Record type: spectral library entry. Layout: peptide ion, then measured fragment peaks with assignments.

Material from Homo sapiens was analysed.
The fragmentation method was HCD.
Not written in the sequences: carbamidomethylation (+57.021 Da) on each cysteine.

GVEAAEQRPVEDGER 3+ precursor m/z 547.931
m=448.210 i=100
m=129.102 i=62 a2
m=743.349 i=38 y13²⁺
m=798.360 i=32
m=361.182 i=32 y3
m=678.827 i=27 y12²⁺
m=543.269 i=22 y9²⁺
m=157.097 i=22 b2
m=895.410 i=21
m=643.309 i=21 y11²⁺
m=173.128 i=16
m=612.297 i=14
m=734.342 i=14 b14²⁺
m=284.123 i=14
m=201.123 i=13
m=175.119 i=13 y1
m=155.081 i=11
m=801.371 i=10 y7
m=741.338 i=10
m=447.205 i=9
m=607.790 i=9 y10²⁺
m=258.144 i=8 a3
m=147.113 i=8
m=476.208 i=7 y4
m=621.251 i=7
m=534.758 i=7 y9-NH3²⁺
m=439.203 i=6
m=454.227 i=6
m=440.216 i=6
m=479.239 i=6 y8²⁺
m=893.396 i=6
m=201.087 i=5 internal EA
m=725.354 i=5
m=996.481 i=5
m=272.171 i=5
m=275.170 i=5
m=130.086 i=5
m=605.252 i=5 y5
m=442.192 i=4
m=286.139 i=4 b3
m=782.364 i=4
m=226.118 i=4
m=1125.514 i=4
m=371.155 i=4
m=155.118 i=4
m=240.134 i=4
m=534.262 i=4 y9-H2O²⁺
m=424.179 i=4
m=925.434 i=4
m=598.785 i=4 y10-H2O²⁺
m=491.726 i=3
m=596.301 i=3
m=877.406 i=3
m=796.342 i=3
m=525.269 i=3
m=285.166 i=3 internal QR
m=326.145 i=3
m=125.107 i=3
m=257.160 i=3
m=593.257 i=3
m=749.306 i=2
m=509.273 i=2
m=173.092 i=2 internal EA-CO
m=142.122 i=2
Certainty: high

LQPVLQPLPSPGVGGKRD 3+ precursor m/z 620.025
m=1179.645 i=100 y12
m=969.509 i=86 y10
m=197.128 i=56 internal PV
m=242.150 i=54 b2
m=438.270 i=52 b4
m=169.133 i=45 internal PV-CO
m=131.118 i=40
m=886.388 i=39
m=785.425 i=37 y8
m=310.212 i=37 internal PVL
m=393.216 i=36 y8²⁺
m=757.346 i=33
m=485.258 i=31 y10²⁺
m=225.123 i=28 b2-NH3
m=241.118 i=27
m=166.086 i=27
m=183.149 i=26 internal PL-CO
m=628.304 i=24
m=805.411 i=22
m=412.229 i=21
m=868.378 i=21
m=354.202 i=20
m=309.180 i=20
m=136.075 i=19
m=532.283 i=19 y5
m=326.207 i=18
m=213.123 i=18
m=129.102 i=17 internal GV-CO
m=258.145 i=14
m=804.409 i=14
m=434.692 i=13
m=645.351 i=13 y13-H2O²⁺
m=211.144 i=13 internal PL
m=688.372 i=12 y7
m=327.238 i=12
m=739.336 i=11
m=648.408 i=11 internal PVLQPL
m=679.412 i=11 b6
m=208.097 i=11
m=265.118 i=11
m=175.119 i=10
m=1123.562 i=10
m=147.113 i=10
m=872.457 i=10 y9
m=535.323 i=9 internal PVLQP
m=590.327 i=9 y12²⁺
m=527.256 i=9
m=185.092 i=9 internal PS
m=275.171 i=9
m=339.202 i=8 b3
m=410.275 i=8 a4
m=808.957 i=8 y16²⁺
m=130.086 i=7
m=611.242 i=7
m=850.368 i=7
m=740.276 i=7
m=551.354 i=7 b5
m=612.226 i=7
m=1122.557 i=6
m=337.175 i=6
m=1307.704 i=6 y13
m=157.097 i=6 internal GV
m=257.161 i=6
m=214.155 i=6 a2
Certainty: high